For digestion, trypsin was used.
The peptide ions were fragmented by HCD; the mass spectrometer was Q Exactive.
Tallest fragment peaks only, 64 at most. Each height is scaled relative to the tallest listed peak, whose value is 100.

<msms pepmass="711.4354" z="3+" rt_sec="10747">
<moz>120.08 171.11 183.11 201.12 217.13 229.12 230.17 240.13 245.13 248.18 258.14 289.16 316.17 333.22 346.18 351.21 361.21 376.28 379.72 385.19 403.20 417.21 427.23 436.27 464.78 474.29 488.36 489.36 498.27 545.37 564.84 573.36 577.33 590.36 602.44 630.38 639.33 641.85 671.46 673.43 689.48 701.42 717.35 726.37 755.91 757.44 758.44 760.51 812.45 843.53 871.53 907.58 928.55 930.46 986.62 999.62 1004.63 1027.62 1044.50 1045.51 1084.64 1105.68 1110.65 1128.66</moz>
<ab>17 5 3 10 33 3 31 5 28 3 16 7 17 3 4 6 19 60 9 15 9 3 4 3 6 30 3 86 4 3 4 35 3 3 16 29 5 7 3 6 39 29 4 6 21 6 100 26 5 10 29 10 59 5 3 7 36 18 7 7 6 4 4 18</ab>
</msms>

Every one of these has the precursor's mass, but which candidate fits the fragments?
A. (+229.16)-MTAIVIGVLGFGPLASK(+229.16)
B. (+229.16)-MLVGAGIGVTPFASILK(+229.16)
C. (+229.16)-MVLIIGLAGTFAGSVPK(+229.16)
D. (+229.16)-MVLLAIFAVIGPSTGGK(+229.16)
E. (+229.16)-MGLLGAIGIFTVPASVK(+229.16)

Candidate B. Matched b and y ion counts: 2 for A, 18 for B, 3 for C, 3 for D and 3 for E.

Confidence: 99%
Labelled peaks: y1 376.28, y2 489.36, y3 602.44, y4 689.48, y5 760.51, y6 907.58, y7 1004.63, y8 1105.68, b1 361.21, b2 474.29, b3 573.36, b4 630.38, b5 701.42, b6 758.44, b7 871.53, b8 928.55, b9 1027.62, b10 1128.66, y4-H2O 671.46, y7-H2O 986.62, b10-H2O 1110.65, a1 333.22, a3 545.37, a5 673.43, a7 843.53, a9 999.62, int GI 171.11, int VT-H2O 183.11, int VT 201.12, int PF-CO 217.13, int GVT-H2O 240.13, int PF 245.13, int GVT 258.14, int PFA 316.17, int TPF 346.18, int PFAS 403.20, int TPFA 417.21, imm F 120.08, whole tag 230.17